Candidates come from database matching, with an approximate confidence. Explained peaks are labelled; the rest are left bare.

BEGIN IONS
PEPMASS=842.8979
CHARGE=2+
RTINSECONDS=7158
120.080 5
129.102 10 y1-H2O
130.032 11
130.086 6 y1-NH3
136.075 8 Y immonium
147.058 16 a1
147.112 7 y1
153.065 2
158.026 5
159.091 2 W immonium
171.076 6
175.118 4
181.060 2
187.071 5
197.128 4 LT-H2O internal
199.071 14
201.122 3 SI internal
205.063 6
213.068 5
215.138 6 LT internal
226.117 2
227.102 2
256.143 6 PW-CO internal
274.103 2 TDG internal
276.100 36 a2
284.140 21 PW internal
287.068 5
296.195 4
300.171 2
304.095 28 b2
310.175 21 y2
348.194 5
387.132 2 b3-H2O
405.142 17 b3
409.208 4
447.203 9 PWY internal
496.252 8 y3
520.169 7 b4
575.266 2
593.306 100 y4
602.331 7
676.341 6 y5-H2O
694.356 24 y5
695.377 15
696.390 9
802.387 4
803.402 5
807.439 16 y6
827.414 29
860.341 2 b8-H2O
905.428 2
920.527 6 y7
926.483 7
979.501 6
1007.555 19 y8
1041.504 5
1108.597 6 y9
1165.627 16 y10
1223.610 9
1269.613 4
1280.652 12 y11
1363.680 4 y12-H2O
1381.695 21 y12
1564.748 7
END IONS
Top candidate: C(pam)ETDGTSILTPWYK
Assignment confidence: favoured, 75%
Not ruled out: nothing close
Observed mass: 1683.781 Da

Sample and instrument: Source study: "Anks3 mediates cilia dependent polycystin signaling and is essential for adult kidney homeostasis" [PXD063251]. Source organism: Mus musculus. Experimental condition: strain: Pkd1 flox/flox; Pax8rtTA; TetOCre; material: primary kidney cell culture; extract: anti-Anks3 immunoprecipitate, 75 kDa gel band. Enzyme: trypsin. MS used: Q Exactive Plus.